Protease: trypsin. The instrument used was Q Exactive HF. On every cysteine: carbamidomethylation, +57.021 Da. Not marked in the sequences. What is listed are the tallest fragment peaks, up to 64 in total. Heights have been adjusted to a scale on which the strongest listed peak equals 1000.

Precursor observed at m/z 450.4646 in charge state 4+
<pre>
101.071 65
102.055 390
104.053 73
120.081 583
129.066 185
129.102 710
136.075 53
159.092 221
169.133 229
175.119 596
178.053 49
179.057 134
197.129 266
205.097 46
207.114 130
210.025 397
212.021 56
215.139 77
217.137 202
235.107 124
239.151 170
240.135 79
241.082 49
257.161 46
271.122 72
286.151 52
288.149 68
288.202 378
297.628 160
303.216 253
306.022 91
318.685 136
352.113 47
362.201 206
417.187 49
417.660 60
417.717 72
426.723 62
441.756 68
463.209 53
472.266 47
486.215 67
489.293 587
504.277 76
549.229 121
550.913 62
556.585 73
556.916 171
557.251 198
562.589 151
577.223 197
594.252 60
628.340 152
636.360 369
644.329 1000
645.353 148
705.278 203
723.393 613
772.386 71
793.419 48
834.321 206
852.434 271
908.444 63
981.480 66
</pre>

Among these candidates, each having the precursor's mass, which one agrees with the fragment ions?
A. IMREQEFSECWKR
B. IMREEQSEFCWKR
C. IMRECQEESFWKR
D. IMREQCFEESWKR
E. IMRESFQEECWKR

C, i.e. IMRECQEESFWKR.

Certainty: very high, 99%
Peaks accounted for: {"723.393": "y(5)", "175.119": "y(1)", "489.293": "y(3)", "120.081": "imm F", "102.055": "imm E", "636.360": "y(4)", "852.434": "y(6)", "303.216": "y(2)", "159.092": "imm W", "362.201": "y(5)++", "217.137": "a(2)", "577.223": "int. MREC", "562.589": "y(12)+++", "318.685": "y(4)++", "104.053": "imm M", "417.717": "y(6)-H2O++", "981.480": "y(7)", "101.071": "imm Q", "426.723": "y(6)++", "472.266": "y(3)-NH3"}